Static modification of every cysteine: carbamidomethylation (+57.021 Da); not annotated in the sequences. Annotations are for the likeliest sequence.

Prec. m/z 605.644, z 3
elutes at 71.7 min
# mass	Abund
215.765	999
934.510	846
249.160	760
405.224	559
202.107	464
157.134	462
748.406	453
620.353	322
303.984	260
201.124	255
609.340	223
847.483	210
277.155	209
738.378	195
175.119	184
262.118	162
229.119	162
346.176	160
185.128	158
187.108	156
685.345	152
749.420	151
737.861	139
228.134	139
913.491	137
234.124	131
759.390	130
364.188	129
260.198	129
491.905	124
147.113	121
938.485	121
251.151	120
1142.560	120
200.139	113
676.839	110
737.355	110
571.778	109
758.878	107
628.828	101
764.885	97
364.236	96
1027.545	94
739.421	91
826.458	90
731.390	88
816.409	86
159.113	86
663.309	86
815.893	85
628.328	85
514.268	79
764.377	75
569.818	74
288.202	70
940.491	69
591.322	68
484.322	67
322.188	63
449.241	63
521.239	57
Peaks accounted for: 175.12 y1 +R | 288.20 y2 +L | 739.42 y6 | 826.46 y7 +S | 913.49 y8 +S | 1027.55 y9 +N | 514.27 y9++ | 1142.56 y10 +D | 571.78 y10++ | 628.33 y11++ +L | 685.35 y12++ +N | 758.88 y13++ +F | 815.89 y14++ +N | 185.13 b2 +AL | 764.38 b14++ | 405.22 y7-NH3++ | 676.84 y12-NH3++ | 157.13 a2 | 628.83 y11++ 13C | 764.89 b14++ 13C
Rank 1: ALNFNLDNSSSHLNLR (99%)
Modifications: none | Calculated monoisotopic mass: 1813.9071 Da | Share of listed intensity explained: 26% | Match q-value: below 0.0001 | Precursor neutral mass: 1813.910 Da | Order taken from the database: A1-L2, S11-N14
Likely co-fragmented peptide: YLSVQGQLFR [z=2] - 277.16 b2 | 322.19 y2 | 364.19 b3 | 620.35 y5 | 748.41 y6 | 847.48 y7 | 934.51 y8

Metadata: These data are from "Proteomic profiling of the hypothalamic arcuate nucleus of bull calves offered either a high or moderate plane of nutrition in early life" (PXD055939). The sample was taken from Bos taurus. Tissue homogenised with beads, protein extracted and digested with the PreOmics iST kit; peptides in 3% acetonitrile/0.1% formic acid analysed by label-free nanoLC-MS/MS on an M-Class UPLC coupled to a Q Exactive HF-X; MaxQuant/Andromeda search. Digest: trypsin. The peptide ions were fragmented by HCD.